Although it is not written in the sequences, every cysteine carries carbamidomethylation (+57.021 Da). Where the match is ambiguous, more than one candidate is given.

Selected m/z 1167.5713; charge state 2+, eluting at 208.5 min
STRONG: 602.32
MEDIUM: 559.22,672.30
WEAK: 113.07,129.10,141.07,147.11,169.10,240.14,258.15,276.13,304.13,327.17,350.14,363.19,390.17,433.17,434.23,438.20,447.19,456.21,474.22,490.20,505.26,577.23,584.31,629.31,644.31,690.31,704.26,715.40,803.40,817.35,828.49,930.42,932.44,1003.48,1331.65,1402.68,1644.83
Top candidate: (+43.01)-PYEGSILEADCDILIPAASEK
How sure: near certain, 99%
Also possible: none
Modifications: carbamylation on the N-terminus; Elemental formula: C101H160N24O37S; Monoisotopic mass: 2333.1097 Da; Error: +7.9 ppm; Share of listed intensity explained: 95%; Cleavages seen: 16 of 20; From protein: Glutamate dehydrogenase 1, mitochondrial (GLUD1, P00367); Neutral mass: 2333.128 Da
Ions assigned: y6 602.32 | b5-18 559.22 | b6-18 672.30 | b3 433.17 | b4 490.20 | y7 715.40 | b2 304.13 | y3 363.19 | b7 803.40 | b6 690.31 | b5 577.23 | y4 434.23 | b1 141.07 | y8 828.49 | y6-18 584.31 | int. PAASE 456.21 | int. PAA 240.14 | b8 932.44 | int. YEG 350.14 | a2 276.13 | y13 1402.68 | y1 147.11 | y5 505.26 | int. PA 169.10 | int. PAAS 327.17 | y12 1331.65 | b9 1003.48 | a1 113.07 | y2-18 258.15 | y1-18 129.10 | y15 1644.83

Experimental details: Taxonomy: Homo sapiens. For digestion, trypsin was used. MS/MS fragmentation: HCD.